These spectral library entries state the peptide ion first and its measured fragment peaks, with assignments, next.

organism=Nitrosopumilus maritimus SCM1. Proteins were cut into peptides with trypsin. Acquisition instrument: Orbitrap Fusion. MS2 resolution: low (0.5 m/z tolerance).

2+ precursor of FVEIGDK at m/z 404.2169
120.1 100
121.1 8
129.1 28 y1-H2O
130.1 8
136.1 19
147.1 12 y1
158.1 3
173.1 5
175.2 12
186.2 2
187.1 2
191.2 16
197.2 6
201.2 3
202.2 4
215.2 10
218.2 5
219.2 32 a2
220.2 3
225.1 3
226.1 3
229.2 3 b2-H2O
233.2 2
235.2 10
240.2 4
243.2 3
244.2 4 y2-H2O
247.2 6 b2
257.2 3
259.1 4
261.2 5
262.2 5 y2
274.2 16
275.2 3
277.1 2
306.2 3
319.2 16 y3
331.3 3
354.2 2
369.2 3
372.2 3
386.2 3
389.2 3
425.3 3
432.3 10 y4
460.3 3
468.2 4
543.3 11 y5-H2O
544.3 3
546.3 5 b5
561.3 18 y5
562.3 5 y5 13C
566.4 9
571.4 3
588.3 4
589.3 10
590.4 3
609.3 3
659.4 3
660.4 11 y6
661.4 3
736.5 3
748.5 12
749.4 5
Confidence in the match: almost certain, 99%